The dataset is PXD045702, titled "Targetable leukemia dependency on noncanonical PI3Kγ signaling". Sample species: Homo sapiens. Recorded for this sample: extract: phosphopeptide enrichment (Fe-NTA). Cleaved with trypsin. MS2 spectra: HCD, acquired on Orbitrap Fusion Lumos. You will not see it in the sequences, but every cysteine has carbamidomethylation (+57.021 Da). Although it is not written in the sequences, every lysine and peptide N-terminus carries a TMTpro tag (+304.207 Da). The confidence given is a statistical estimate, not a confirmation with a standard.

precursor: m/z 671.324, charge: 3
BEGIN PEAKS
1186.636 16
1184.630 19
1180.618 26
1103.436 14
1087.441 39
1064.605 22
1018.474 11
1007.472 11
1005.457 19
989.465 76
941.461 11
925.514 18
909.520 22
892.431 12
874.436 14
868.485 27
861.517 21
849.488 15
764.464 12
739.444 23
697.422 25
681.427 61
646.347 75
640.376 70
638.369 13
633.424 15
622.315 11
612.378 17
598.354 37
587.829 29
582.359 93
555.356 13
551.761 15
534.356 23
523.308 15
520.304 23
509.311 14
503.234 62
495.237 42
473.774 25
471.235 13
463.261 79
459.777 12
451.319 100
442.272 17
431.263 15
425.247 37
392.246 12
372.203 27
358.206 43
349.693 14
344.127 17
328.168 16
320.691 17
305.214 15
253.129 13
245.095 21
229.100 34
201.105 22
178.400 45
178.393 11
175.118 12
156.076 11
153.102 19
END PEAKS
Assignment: SQGS(ph)PMDPM(ox)VMK
How sure: 70%
Lower-ranked matches: SQGS(ph)PMDPMVM(ox)K, probability 30%
Protein: AT-rich interactive domain-containing protein 1B (ARID1B, Q8NFD5); Residues: 596-607
Fragment ions for the first candidate:
305.21,intact tag
344.13,internal PMD
392.25,b1+
431.26,y5-CH4SO++
451.32,y1+
463.26,y5++
520.30,b2+
582.36,y2+
646.35,b4-H3PO4+
681.43,y3+
764.46,y4-CH4SO+
861.52,y5-CH4SO+
874.44,b6-H3PO4+
925.51,y5+
989.47,b7-H3PO4+
1087.44,b7+